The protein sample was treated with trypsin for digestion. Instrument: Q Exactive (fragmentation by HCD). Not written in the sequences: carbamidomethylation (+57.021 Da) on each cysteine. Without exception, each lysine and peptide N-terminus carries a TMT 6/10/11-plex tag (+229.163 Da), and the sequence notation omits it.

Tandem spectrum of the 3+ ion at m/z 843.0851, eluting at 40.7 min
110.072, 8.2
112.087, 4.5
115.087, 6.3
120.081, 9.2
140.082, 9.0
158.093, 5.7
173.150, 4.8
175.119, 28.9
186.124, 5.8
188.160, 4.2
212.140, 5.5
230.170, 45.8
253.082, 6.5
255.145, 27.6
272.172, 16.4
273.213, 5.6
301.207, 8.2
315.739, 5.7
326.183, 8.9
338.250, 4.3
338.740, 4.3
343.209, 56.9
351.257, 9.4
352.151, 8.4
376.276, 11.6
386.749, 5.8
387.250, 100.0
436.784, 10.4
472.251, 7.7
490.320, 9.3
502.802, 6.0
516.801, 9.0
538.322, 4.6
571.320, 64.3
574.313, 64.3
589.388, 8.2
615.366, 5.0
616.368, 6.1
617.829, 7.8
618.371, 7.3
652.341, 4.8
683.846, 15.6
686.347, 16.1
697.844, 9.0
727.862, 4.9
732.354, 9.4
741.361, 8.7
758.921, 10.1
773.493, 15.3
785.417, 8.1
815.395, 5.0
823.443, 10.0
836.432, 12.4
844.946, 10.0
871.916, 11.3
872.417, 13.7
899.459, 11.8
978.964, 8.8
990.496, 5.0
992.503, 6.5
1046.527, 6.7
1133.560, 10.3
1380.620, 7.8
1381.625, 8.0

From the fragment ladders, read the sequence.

With m/z 843.0851 and charge 3+, the precursor has a neutral mass of 2526.233 Da.

Here is the y series, read from the C-terminus and starting from water plus a proton (19.018):
y1 175.119: +156.101 = R
y2 272.172: +97.053 = P
y3 343.209: +71.037 = A
y4 472.251: +129.042 = E
y5 571.320: +99.069 = V
y6 686.347: +115.027 = D
y7 785.417: +99.070 = V
y8 899.459: +114.042 = N
y9 1046.527: +147.068 = F
y10 1133.560: +87.033 = S
y12 1380.620: +247.060 = a mass that would fit C(+57.02) + S
Between the last y ion and the whole peptide (MH+): 1146.62 = a stretch that the mass alone does not identify

b ladder as read from the N-terminus, with a proton (1.007) as the base:
b1 301.207: +300.200 = A with the terminal +229.16
b3 773.493: +472.286 = a mass that would fit D + K(+229.16)

The complement of y 1380.620 lies 374.14 from b 773.493: a stretch that the mass alone does not identify

From these steps alone: A{472.286}{374.14}{247.060}SFNVDVEAPR.

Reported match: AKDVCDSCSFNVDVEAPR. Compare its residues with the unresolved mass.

472.286 Da is K(tmt)D, whose residues add up to 472.285.
374.14 Da is VC(cam)D, whose residues add up to 374.126.
247.060 Da is SC(cam), whose residues add up to 247.063.
Whole peptide: calculated 2526.225 Da, measured 2526.233.

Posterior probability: 99%
Peak identities: 112.09 -> imm. R-NH3, 120.08 -> imm. F, 158.09 -> y1-NH3, 175.12 -> y1, 230.17 -> intact tag, 255.15 -> y2-NH3, 272.17 -> y2, 273.21 -> a1, 301.21 -> b1, 326.18 -> y3-NH3, 343.21 -> y3, 387.25 -> b3++, 436.78 -> b4++, 472.25 -> y4, 516.80 -> b5++, 571.32 -> y5, 574.31 -> b6++, 617.83 -> b7++, 686.35 -> y6, 697.84 -> b8++, 732.35 -> b9-H2O++, 741.36 -> b9++, 773.49 -> b3, 785.42 -> y7, 871.92 -> b11++, 872.42 -> b11++ iso1, 899.46 -> y8, 978.96 -> b13++, 1046.53 -> y9, 1133.56 -> y10, 1380.62 -> y12, 1381.63 -> y12 iso1